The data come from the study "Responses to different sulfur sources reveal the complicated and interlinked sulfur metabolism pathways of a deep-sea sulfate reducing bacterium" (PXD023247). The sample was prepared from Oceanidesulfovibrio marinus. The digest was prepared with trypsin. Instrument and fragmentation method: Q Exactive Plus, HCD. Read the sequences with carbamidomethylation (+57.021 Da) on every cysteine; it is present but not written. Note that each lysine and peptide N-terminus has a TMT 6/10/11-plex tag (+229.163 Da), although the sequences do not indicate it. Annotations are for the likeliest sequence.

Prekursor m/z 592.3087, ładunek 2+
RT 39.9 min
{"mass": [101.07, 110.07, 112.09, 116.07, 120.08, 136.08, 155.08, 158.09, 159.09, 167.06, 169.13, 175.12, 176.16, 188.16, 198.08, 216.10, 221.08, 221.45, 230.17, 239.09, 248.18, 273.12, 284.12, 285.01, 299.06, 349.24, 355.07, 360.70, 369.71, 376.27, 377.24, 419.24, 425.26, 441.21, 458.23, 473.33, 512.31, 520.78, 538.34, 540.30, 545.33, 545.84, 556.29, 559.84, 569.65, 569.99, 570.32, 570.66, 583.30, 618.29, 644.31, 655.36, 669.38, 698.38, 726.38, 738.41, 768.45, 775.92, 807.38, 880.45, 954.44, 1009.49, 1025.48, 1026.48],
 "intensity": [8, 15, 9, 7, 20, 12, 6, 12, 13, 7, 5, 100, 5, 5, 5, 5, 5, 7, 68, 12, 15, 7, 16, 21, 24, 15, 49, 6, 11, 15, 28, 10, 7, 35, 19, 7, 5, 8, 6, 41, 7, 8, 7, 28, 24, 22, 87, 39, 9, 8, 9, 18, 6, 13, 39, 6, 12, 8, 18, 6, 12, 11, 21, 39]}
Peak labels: y1 +R at 175.12; y4 +PGE at 458.23; y5 +W at 644.31; y6 +Y at 807.38; b1 +F at 377.24; b2 +Y at 540.30; b3 +W at 726.38; b5 +PG at 880.45; b6 +E at 1009.49; y1-NH3 at 158.09; y4-NH3 at 441.21; a1 at 349.24; a2 at 512.31; a3 at 698.38; parent-H2O 2+ at 583.30; int. PGE at 284.12; imm R-NH3 at 112.09; imm F at 120.08; imm Y at 136.08; imm W at 159.09; whole tag at 230.17
Proposed sequence: FYWPGER
Assignment confidence: high, 95%
Modified residues: only the fixed ones; Calculated monoisotopic mass: 1182.6025 Da; Bond coverage: 5 of 6; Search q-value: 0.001; Neutral mass: 1182.603 Da; Specificity: one end was not made by the enzyme; Residues the ladder does not order: P4-G5